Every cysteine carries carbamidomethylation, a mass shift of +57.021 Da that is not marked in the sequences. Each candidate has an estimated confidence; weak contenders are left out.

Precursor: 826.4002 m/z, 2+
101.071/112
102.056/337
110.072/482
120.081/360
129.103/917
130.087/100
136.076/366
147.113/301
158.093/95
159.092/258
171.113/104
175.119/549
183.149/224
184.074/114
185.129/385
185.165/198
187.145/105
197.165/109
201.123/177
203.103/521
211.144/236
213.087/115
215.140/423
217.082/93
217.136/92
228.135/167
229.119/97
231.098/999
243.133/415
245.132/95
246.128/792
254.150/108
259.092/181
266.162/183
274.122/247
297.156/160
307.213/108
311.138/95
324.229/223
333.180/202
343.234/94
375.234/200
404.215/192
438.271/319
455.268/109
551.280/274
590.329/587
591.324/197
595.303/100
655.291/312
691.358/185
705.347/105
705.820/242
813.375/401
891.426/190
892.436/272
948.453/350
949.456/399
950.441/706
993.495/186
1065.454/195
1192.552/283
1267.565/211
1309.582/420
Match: KITPFDHSMFCLR
Certainty: probable, 90%
PTMs: only the fixed ones | Elemental formula: C74H114N20O19S2 | Calculated monoisotopic mass: 1650.8011 Da | Bonds covered: 7 of 12 | Organism: Neurospora crassa | Measured neutral mass: 1650.786 Da | Stretches of unproven order: K1-I2, P4-F5, S8-M9, F10-L12
Peaks accounted for: 175.119 = y1, 595.303 = y4, 813.375 = y6, 950.441 = y7, 1065.454 = y8, 1309.582 = y10, 655.291 = y10^2+, 705.820 = y11^2+, 343.234 = b3, 158.093 = y1-17, 110.072 = immonium H, 120.081 = immonium F

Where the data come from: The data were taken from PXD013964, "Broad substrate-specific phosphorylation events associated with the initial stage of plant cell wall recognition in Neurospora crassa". The biological source of the sample is Neurospora crassa. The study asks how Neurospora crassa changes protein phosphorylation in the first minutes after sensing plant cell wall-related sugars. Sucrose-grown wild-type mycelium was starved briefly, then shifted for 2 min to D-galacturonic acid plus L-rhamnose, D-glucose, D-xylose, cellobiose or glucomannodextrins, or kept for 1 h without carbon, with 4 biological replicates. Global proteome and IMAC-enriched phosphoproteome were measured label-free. Experimental condition: strain: FGSC 2489; genotype: wild type; medium: Vogel's salts, pre-grown on 2% sucrose; treatment: cellobiose; dose: 0.5%; time: 2 minute. The protease used was trypsin. Instrument | Q Exactive.